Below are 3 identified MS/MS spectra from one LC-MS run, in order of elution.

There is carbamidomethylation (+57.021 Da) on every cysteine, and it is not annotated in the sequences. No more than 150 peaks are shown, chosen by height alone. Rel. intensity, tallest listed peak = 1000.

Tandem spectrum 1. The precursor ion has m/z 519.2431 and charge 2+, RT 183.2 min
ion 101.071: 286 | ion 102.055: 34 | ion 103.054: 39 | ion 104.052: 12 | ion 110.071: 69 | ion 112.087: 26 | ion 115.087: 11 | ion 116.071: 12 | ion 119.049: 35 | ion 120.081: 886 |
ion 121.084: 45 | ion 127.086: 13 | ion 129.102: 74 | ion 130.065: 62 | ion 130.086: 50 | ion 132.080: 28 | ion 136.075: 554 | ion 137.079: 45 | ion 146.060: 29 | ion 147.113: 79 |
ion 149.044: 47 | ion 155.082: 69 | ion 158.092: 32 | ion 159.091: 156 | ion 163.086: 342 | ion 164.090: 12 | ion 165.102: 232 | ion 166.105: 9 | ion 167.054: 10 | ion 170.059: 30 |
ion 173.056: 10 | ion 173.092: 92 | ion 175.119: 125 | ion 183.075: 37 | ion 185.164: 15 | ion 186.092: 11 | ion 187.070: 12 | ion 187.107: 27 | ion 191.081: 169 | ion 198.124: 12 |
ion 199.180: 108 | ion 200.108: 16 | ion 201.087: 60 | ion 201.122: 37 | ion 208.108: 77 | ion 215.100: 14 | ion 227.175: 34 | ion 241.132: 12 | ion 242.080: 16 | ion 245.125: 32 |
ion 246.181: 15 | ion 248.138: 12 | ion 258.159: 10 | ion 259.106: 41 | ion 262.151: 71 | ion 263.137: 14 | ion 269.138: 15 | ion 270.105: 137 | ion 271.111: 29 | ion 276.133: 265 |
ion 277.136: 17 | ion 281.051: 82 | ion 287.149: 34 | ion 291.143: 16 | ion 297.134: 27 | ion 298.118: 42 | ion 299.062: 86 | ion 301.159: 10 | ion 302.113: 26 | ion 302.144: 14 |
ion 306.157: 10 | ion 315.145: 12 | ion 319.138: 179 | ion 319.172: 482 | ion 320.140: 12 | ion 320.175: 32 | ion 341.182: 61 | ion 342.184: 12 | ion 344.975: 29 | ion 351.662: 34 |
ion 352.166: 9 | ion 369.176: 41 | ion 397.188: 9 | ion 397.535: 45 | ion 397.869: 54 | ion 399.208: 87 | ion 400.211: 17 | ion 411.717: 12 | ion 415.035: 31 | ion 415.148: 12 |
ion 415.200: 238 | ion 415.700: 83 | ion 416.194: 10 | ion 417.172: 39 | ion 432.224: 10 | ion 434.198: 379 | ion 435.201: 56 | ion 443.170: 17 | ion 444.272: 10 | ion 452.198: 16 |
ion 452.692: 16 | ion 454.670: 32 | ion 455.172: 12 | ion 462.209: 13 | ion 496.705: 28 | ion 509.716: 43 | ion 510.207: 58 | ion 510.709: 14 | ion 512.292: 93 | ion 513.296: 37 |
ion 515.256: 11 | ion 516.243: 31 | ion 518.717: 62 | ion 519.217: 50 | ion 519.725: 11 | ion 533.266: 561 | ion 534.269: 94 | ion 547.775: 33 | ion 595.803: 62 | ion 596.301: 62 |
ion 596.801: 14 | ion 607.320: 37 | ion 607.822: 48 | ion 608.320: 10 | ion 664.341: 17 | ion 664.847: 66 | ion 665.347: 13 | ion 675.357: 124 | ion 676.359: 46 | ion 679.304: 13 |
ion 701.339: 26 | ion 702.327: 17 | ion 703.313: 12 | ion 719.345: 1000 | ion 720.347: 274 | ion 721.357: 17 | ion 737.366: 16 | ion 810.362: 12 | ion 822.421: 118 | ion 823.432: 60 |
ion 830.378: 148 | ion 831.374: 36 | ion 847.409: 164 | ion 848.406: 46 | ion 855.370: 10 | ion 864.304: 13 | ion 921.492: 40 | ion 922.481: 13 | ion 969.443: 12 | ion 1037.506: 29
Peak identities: 175.119 = y1, 262.151 = y2, 319.172 = y3, 434.198 = y4, 533.266 = y5, 719.345 = y6, 847.409 = y7, 191.081 = b1, 319.138 = b2, 158.092 = y1-NH3, 245.125 = y2-NH3, 301.159 = y3-H2O, 302.144 = y3-NH3, 417.172 = y4-NH3, 515.256 = y5-H2O, 516.243 = y5-NH3, 701.339 = y6-H2O, 351.662 = y6-NH3 2+, 830.378 = y7-NH3, 415.200 = y7-H2O 2+, 302.113 = b2-NH3, 163.086 = a1, 291.143 = a2, 173.056 = int DG, 187.107 = int VD-CO, 215.100 = int VD, 287.149 = int QW-CO, 315.145 = int QW, 101.071 = imm. Q, 112.087 = imm. R-NH3, 120.081 = imm. F, 159.091 = imm. W, 121.084 = imm. F 13C, 164.090 = a1 13C, 320.140 = b2 13C, 320.175 = y3 13C, 352.166 = y6-NH3 2+ 13C, 415.700 = y7-H2O 2+ 13C, 435.201 = y4 13C, 534.269 = y5 13C, 720.347 = y6 13C, 721.357 = y6 13C2, 831.374 = y7-NH3 13C, 848.406 = y7 13C
Sequence: (+43.01)-FQWVDGSR
Confidence: 0.99
Also possible: none found
PTMs: carbamylation on the N-terminus
Chemical formula: C46H64N14O14
From protein: Bone marrow proteoglycan (PRG2, P13727)
Residues: 172-179

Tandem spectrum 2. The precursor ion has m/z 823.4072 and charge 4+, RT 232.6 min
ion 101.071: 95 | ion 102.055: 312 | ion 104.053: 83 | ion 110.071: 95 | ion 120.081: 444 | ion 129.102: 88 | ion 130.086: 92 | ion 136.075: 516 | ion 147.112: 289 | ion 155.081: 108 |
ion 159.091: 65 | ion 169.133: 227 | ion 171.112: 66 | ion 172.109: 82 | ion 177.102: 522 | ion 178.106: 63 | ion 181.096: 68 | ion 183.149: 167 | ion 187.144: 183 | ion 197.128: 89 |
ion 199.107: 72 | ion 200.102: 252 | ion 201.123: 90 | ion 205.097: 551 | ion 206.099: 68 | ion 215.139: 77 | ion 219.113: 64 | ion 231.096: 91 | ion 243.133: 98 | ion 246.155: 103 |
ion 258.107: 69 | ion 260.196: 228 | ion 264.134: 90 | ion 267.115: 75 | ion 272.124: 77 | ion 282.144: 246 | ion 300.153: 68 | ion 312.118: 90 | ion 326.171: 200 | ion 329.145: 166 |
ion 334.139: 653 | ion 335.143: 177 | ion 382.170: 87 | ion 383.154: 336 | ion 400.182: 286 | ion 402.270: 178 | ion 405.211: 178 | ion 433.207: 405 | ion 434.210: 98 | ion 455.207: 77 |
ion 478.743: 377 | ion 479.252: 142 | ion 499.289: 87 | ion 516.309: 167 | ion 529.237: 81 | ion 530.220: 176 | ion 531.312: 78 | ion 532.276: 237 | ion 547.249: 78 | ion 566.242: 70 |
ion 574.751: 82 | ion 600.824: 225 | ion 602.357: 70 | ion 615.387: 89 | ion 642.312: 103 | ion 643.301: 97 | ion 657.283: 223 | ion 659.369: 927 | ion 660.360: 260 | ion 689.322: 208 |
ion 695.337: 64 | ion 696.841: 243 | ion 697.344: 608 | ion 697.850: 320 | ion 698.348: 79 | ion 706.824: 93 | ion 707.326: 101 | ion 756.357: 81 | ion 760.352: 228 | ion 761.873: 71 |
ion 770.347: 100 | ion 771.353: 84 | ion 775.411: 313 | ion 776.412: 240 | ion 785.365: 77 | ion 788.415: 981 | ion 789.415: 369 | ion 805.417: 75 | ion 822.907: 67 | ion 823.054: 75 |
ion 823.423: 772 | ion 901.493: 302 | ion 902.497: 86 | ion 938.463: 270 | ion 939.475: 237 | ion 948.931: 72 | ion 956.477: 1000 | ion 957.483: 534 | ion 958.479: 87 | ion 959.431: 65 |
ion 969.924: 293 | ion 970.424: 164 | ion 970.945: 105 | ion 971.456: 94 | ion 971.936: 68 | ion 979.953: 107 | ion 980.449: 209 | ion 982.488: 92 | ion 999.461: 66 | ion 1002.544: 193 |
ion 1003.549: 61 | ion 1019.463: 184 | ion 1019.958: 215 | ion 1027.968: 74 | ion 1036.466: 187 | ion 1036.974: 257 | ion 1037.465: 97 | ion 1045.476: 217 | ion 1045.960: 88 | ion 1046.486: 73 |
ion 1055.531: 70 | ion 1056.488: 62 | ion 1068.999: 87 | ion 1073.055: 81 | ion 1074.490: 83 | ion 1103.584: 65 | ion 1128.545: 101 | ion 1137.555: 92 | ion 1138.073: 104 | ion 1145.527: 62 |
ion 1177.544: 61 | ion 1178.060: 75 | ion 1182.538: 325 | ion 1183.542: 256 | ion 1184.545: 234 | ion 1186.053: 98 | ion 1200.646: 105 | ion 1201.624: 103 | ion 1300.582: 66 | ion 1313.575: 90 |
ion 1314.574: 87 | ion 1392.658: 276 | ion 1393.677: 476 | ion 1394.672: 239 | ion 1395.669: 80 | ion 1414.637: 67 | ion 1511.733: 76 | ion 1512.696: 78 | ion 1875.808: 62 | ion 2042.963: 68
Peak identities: 147.112 = y1, 260.196 = y2, 402.270 = y4, 531.312 = y5, 659.369 = y7, 788.415 = y8, 901.493 = y9, 1002.544 = y10, 1103.584 = y11, 1200.646 = y12, 600.824 = y12 2+, 1073.055 = y20 2+, 1137.555 = y21 2+, 200.102 = b2, 329.145 = b3, 400.182 = b4, 547.249 = b5, 1145.527 = b10, 979.953 = b17 2+, 1045.476 = b18 2+, 129.102 = y1-H2O, 130.086 = y1-NH3, 312.118 = b3-NH3, 382.170 = b4-H2O, 383.154 = b4-NH3, 529.237 = b5-H2O, 530.220 = b5-NH3, 643.301 = b6-NH3, 756.357 = b7-H2O, 1036.466 = b18-H2O 2+, 1186.053 = b21-H2O 2+, 101.071 = a1, 172.109 = a2, 258.107 = int EGA, 272.124 = int AEA, 282.144 = int PTT-H2O, 300.153 = int PTT, 102.055 = imm. E, 104.053 = imm. M, 110.071 = imm. H, 120.081 = imm. F, 136.075 = imm. Y, 789.415 = y8 13C, 902.497 = y9 13C, 980.449 = b17 2+ 13C, 1003.549 = y10 13C, 1036.974 = b18-H2O 2+ 13C
Sequence: QAEAFLNNQEYVLAHTEMPTTLEGAEAAIK selected as M+1
Confidence: 0.90
Also possible: none found
PTMs: none
Chemical formula: C144H225N37O49S
From protein: Spectrin beta chain, non-erythrocytic 1 (SPTBN1, Q01082)
Residues: 1180-1209

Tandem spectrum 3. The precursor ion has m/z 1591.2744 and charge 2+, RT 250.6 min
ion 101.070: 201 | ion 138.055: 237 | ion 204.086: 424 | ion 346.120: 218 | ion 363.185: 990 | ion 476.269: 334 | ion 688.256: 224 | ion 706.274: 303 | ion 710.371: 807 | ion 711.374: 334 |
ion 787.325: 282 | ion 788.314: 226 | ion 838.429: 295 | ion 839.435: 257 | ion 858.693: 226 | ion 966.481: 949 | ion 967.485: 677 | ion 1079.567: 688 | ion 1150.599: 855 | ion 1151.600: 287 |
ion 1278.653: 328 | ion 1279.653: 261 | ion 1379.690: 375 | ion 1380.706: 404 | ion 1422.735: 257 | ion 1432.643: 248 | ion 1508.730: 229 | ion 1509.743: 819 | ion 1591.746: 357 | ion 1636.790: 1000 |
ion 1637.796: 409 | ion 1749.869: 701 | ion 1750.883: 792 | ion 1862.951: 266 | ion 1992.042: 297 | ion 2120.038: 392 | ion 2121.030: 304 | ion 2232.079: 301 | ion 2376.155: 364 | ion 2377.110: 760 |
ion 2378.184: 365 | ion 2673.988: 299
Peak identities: 363.185 = y3, 476.269 = y4, 710.371 = y6, 838.429 = y7, 966.481 = y8, 1079.567 = y9, 1150.599 = y10, 1278.653 = y11, 1379.690 = y12, 1508.730 = y13, 1636.790 = y14, 1749.869 = y15, 1862.951 = y16, 2120.038 = y18, 2376.155 = y20, 346.120 = b3, 706.274 = b6, 688.256 = b6-H2O, 787.325 = b7-H2O, 788.314 = b7-NH3, 101.070 = imm. Q, 711.374 = y6 13C, 839.435 = y7 13C, 967.485 = y8 13C, 1151.600 = y10 13C, 1279.653 = y11 13C, 1509.743 = y13 13C, 1637.796 = y14 13C, 1750.883 = y15 13C, 2121.030 = y18 13C
Sequence: SEEMQTVQQEQLLQETQALQQSFLSEK selected as M+1
Confidence: 0.90
Also possible: none found
PTMs: none
Chemical formula: C134H218N36O51S
From protein: Plectin (PLEC, Q15149)
Residues: 2610-2636

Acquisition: This sample is of Homo sapiens origin. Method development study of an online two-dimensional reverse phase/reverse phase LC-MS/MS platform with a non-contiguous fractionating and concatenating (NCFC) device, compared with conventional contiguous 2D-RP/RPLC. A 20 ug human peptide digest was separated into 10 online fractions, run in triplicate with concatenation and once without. Sample details: fraction: 06. Digestion protease: trypsin. Fragmented by HCD.